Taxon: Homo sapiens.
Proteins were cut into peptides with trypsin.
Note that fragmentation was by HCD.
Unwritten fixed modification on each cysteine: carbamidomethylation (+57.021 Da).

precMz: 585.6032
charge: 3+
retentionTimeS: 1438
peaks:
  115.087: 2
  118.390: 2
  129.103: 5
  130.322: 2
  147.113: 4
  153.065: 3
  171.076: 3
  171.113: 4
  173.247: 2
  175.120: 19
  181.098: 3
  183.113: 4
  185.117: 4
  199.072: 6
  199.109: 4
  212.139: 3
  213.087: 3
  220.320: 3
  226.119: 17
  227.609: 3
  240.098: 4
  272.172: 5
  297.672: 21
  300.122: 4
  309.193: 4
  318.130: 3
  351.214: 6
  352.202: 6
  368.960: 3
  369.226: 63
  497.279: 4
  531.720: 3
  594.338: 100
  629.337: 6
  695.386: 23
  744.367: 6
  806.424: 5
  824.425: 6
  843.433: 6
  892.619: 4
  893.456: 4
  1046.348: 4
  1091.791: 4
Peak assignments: y1 +R 175.120, y2 +P 272.172, y3 +P 369.226, y3++ 185.117, y4 +Q 497.279, y5 +P 594.338, y5++ 297.672, y6 +T 695.386, y7 +E 824.425, b2 +TP 199.109, y3-H2O 351.214, y3-NH3 352.202, y7-H2O 806.424, y8-H2O 893.456, b2-H2O 181.098, a2 171.113, int(PQ) 226.119, int(TSE-H2O) 300.122, int(TSE) 318.130
Proposed peptide: TPGNGDGGSTSETPQPPR
How sure: highly likely, 90%
Modified residues: none
Elemental formula: C70H111N23O30
Calculated monoisotopic mass: 1753.7867 Da
Intensity explained: 78%
Backbone bonds with an ion: 8 of 17
Protein match: Mortality factor 4-like protein 1 (MORF4L1, Q9UBU8)
Residues: 156-173
Protein's organism: Homo sapiens
Neutral mass: 1753.788 Da
Stretches of unproven order: T1-P2, G3-S11